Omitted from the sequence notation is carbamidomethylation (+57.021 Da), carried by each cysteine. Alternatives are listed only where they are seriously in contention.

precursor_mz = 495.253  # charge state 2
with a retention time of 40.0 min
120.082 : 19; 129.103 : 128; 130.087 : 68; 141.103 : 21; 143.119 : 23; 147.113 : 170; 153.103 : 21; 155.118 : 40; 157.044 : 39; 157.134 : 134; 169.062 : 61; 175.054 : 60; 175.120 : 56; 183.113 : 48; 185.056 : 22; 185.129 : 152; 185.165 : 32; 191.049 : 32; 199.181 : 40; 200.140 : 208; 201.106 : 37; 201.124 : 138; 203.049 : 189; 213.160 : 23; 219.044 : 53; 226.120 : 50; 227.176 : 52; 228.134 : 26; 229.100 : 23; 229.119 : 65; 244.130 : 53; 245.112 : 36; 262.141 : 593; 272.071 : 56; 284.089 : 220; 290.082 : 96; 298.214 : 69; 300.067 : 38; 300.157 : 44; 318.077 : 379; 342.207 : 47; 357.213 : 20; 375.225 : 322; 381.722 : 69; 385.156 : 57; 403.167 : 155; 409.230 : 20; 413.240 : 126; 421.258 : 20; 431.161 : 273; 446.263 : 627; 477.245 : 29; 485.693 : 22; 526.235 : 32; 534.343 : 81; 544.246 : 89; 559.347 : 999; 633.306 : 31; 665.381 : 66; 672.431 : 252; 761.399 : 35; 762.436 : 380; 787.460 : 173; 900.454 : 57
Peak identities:
147.113 y(1) +K
262.141 y(2) +D
375.225 y(3) +I
446.263 y(4) +A
559.347 y(5) +L
672.431 y(6) +I
787.460 y(7) +D
203.049 b(1) +[Acetyl]-C
318.077 b(2) +D
431.161 b(3) +I
544.246 b(4) +L
129.103 y(1)-H2O
130.087 y(1)-NH3
244.130 y(2)-H2O
245.112 y(2)-NH3
357.213 y(3)-H2O
300.067 b(2)-H2O
526.235 b(4)-H2O
175.054 a(1)
290.082 a(2)
403.167 a(3)
157.134 int(LA-CO)
185.129 int(LA)
199.181 int(IL-CO)
201.124 int(DI-CO)
227.176 int(IL)
229.119 int(DI)
298.214 int(ILA)
300.157 int(AID)
413.240 int(DILA)
Proposed sequence: [Acetyl]-CDILAIDK
Confidence: confident
Mods: acetylation on the N-terminus | Molecular formula: C42H72N10O15S | Calculated mass: 988.4899 Da | Matched intensity: 73% | Taxon: Homo sapiens | Neutral mass: 988.491 Da | Residues whose order the peaks leave open: none

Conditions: Species: Homo sapiens. Fragment ions were generated by HCD.